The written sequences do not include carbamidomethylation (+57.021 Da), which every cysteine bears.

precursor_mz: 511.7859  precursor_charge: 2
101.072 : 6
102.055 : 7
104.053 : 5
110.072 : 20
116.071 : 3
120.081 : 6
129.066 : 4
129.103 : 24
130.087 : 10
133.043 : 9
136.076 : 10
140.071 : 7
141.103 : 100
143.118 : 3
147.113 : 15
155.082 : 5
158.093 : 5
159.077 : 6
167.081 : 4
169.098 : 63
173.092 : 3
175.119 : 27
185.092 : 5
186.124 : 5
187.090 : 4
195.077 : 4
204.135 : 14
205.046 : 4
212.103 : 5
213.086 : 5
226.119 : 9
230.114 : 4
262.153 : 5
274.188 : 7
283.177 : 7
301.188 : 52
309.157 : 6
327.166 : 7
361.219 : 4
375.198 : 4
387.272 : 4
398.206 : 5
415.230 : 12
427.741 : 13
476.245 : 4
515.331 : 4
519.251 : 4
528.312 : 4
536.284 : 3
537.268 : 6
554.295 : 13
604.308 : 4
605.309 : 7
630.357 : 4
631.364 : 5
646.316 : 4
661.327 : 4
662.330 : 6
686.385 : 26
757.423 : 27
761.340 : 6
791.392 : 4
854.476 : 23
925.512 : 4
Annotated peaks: 147.11 is y(1) +K, 204.14 is y(2) +G, 301.19 is y(3) +P, 415.23 is y(4) +N, 528.31 is y(5) +L, 686.39 is y(7) +GT, 757.42 is y(8) +A, 854.48 is y(9) +P, 427.74 is y(9)++, 925.51 is y(10) +A, 169.10 is b(2) +PA, 129.10 is y(1)-H2O, 130.09 is y(1)-NH3, 186.12 is y(2)-H2O, 283.18 is y(3)-H2O, 398.21 is y(4)-NH3, 141.10 is a(2), 101.07 is AG-CO internal, 129.07 is AG internal, 155.08 is PG internal, 159.08 is GT internal, 212.10 is NP internal, 226.12 is PAG internal, 230.11 is AGT internal, 327.17 is PAGT internal, 554.30 is PAGTLN internal
Top hit: PAPAGTLNPGK 99%
Modified residues: none; Elemental formula: C45H75N13O14; Monoisotopic mass: 1021.5556 Da; Precursor mass error: +1.6 ppm; Intensity explained: 67%; Protein's organism: Bordetella bronchiseptica; Observed mass: 1021.557 Da; Residues whose order the peaks leave open: G5-T6

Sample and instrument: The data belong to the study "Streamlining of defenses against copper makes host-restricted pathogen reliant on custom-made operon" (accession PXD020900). The sample comes from Bordetella bronchiseptica. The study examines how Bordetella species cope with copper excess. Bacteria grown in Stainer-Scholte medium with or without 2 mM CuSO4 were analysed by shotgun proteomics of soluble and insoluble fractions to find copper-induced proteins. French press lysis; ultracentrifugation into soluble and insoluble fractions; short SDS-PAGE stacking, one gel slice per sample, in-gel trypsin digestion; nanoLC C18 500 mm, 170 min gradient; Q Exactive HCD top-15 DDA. Conditions of this sample: material: cells; medium: Stainer-Scholte medium. Enzymatic digestion was performed using trypsin. Acquisition instrument: Q Exactive.